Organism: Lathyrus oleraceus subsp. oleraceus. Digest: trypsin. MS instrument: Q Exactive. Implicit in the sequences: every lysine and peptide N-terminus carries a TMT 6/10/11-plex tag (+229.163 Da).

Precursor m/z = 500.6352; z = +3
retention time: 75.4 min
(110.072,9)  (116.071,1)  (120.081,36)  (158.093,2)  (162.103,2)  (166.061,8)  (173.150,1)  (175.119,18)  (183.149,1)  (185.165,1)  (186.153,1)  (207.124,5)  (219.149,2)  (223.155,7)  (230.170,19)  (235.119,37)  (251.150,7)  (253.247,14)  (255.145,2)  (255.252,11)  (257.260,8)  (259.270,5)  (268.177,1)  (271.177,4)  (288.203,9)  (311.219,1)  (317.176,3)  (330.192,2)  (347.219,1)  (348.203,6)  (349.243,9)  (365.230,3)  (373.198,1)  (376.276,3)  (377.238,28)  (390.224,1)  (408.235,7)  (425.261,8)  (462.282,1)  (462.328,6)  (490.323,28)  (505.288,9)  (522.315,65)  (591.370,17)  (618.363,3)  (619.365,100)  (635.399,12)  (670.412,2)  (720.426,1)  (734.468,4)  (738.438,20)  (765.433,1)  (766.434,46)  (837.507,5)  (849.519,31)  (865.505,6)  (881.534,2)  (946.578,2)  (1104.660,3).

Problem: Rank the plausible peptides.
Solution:
1) FLEFVLPHIR - 99%

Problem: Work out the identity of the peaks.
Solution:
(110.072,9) [Imm-H]  (116.071,1) [?]  (120.081,36) [Imm-F]  (158.093,2) [y1-NH3]  (162.103,2) [?]  (166.061,8) [?]  (173.150,1) [?]  (175.119,18) [y1]  (183.149,1) [?]  (185.165,1) [?]  (186.153,1) [?]  (207.124,5) [int PH-CO]  (219.149,2) [?]  (223.155,7) [int HI-CO]  (230.170,19) [cleaved tag]  (235.119,37) [int PH]  (251.150,7) [int HI]  (253.247,14) [?]  (255.145,2) [?]  (255.252,11) [?]  (257.260,8) [?]  (259.270,5) [?]  (268.177,1) [?]  (271.177,4) [y2-NH3]  (288.203,9) [y2]  (311.219,1) [?]  (317.176,3) [?]  (330.192,2) [?]  (347.219,1) [?]  (348.203,6) [int LPH]  (349.243,9) [a1]  (365.230,3) [?]  (373.198,1) [?]  (376.276,3) [?]  (377.238,28) [b1]  (390.224,1) [?]  (408.235,7) [y3-NH3]  (425.261,8) [y3]  (462.282,1) [?]  (462.328,6) [a2]  (490.323,28) [b2]  (505.288,9) [y4-NH3]  (522.315,65) [y4]  (591.370,17) [a3]  (618.363,3) [?]  (619.365,100) [b3]  (635.399,12) [y5]  (670.412,2) [?]  (720.426,1) [?]  (734.468,4) [y6]  (738.438,20) [a4]  (765.433,1) [?]  (766.434,46) [b4]  (837.507,5) [a5]  (849.519,31) [?]  (865.505,6) [b5]  (881.534,2) [y7]  (946.578,2) [?]  (1104.660,3) [?].

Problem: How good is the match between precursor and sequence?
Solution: Expected m/z 500.6360; deviation -1.7 ppm.